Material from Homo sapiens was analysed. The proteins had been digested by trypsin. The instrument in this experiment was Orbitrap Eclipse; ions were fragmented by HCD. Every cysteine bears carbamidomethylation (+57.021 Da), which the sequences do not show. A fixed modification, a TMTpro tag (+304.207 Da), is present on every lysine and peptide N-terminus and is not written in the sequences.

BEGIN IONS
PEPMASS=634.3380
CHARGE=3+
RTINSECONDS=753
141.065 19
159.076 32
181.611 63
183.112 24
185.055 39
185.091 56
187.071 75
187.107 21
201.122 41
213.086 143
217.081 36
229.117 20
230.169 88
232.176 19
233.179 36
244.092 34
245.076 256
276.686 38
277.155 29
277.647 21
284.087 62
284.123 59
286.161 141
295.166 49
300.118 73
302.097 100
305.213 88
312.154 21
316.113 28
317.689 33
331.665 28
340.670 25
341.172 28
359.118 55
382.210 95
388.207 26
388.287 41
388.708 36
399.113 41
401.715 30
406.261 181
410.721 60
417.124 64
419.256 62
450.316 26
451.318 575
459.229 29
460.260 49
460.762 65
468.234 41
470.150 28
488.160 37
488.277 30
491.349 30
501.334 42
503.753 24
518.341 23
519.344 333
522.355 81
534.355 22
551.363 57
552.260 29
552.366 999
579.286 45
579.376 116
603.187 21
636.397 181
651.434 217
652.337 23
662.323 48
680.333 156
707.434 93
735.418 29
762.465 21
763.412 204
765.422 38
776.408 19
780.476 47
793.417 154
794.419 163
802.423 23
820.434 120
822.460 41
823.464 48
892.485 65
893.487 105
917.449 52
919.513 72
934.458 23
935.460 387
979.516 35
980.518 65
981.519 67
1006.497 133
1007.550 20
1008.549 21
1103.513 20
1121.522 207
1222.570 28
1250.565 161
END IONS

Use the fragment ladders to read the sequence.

The uncharged mass of the precursor at m/z 634.3380 (3+) is 1899.992 Da.

For the y series, read from the C-terminus and start from water plus a proton (19.018):
y1 451.318: +432.300 = K(+304.21)
y2 552.366: +101.048 = T
y3 651.434: +99.068 = V
y4 780.476: +129.042 = E
End of the y ladder to MH+: 1120.52 = a gap of unknown composition

Reading from the N-terminal end, the b series starts at a proton (1.007):
b1 406.261: +405.254 = T with the terminal +304.21
b2 519.344: +113.083 = L/I
b4 763.412: +244.068 = a gap (could be D + E, in either order)
b5 820.434: +57.022 = G
b6 935.460: +115.026 = D
b7 1006.497: +71.037 = A
b8 1121.522: +115.025 = D
b9 1250.565: +129.043 = E
Gap from the last b ion to MH+ - H2O: 632.42 = a gap of unknown composition

The steps fix TL[244.068]GDADEVTK, where a mass stands for residues that they leave open. I and L are not distinguished.

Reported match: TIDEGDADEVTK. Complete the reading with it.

244.068 Da is DE, whose residues add up to 244.070.
Calculated mass 1899.992 Da; observed 1899.992 Da.

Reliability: 99%
Peaks accounted for: [(159.076, "internal EG-CO"), (183.112, "internal VT-H2O"), (187.071, "internal EG"), (201.122, "internal VT"), (217.081, "internal DE-CO"), (229.117, "internal ID"), (244.092, "internal GDA"), (245.076, "internal DE"), (276.686, "y2 2+"), (284.087, "internal DEG-H2O"), (302.097, "internal DEG"), (305.213, "intact tag"), (316.113, "internal ADE"), (359.118, "internal GDAD"), (406.261, "b1"), (417.124, "internal DEGD"), (451.318, "y1"), (491.349, "a2"), (501.334, "b2-H2O"), (519.344, "b2"), (534.355, "y2-H2O"), (552.366, "y2"), (651.434, "y3"), (735.418, "a4"), (762.465, "y4-H2O"), (763.412, "b4"), (780.476, "y4"), (802.423, "b5-H2O"), (820.434, "b5"), (917.449, "b6-H2O"), (935.460, "b6"), (1006.497, "b7"), (1103.513, "b8-H2O"), (1121.522, "b8"), (1222.570, "a9"), (1250.565, "b9")]